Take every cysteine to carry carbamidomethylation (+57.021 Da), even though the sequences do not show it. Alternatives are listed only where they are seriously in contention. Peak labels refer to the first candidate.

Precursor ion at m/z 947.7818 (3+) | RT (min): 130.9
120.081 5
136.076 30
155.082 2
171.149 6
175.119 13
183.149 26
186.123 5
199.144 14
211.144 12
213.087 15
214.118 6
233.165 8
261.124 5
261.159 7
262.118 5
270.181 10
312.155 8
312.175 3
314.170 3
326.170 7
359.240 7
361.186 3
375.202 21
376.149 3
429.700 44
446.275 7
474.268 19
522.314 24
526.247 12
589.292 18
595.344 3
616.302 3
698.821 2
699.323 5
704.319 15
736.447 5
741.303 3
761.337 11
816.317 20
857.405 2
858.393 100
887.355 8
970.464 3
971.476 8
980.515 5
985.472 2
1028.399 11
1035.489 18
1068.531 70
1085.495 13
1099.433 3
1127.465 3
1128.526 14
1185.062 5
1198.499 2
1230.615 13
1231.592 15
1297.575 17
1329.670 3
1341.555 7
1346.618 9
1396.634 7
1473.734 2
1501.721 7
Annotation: y1+ 175.119, y3+ 359.240, y4+ 474.268, y5+ 589.292, y6+ 704.319, y7+ 761.337, y8+ 858.393, y8++ 429.700, y9+ 971.476, y10+ 1068.531, y11+ 1231.592, y11++ 616.302, y12+ 1346.618, b2+ 199.144, b3+ 270.181, b6+ 595.344, b9+ 970.464, b10+ 1085.495, b12+ 1297.575, b13+ 1396.634, a2+ 171.149, internal PG 155.082, internal PL-CO 183.149, internal PL 211.144, internal DP 213.087, internal YP 261.124, internal PDV 312.155, internal DVV 314.170, internal PLD 326.170, internal DYP 376.149, internal PDVVD 526.247, imm(Y) 136.076
Rank 1: VVAPLDTNCDPDVVDYPIPGN[Deamidated]DDAIR, probability 0.99
Calculated monoisotopic mass: 2840.3175 Da; Intensity explained: 69%; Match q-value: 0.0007; Stretches of unproven order: P4-D6, T7-C9, P11-D12, A24-I25

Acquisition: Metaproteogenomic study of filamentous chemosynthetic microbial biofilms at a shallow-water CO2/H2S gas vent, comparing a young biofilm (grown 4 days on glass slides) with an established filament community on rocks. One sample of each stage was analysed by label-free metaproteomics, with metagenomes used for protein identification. For digestion, trypsin was used.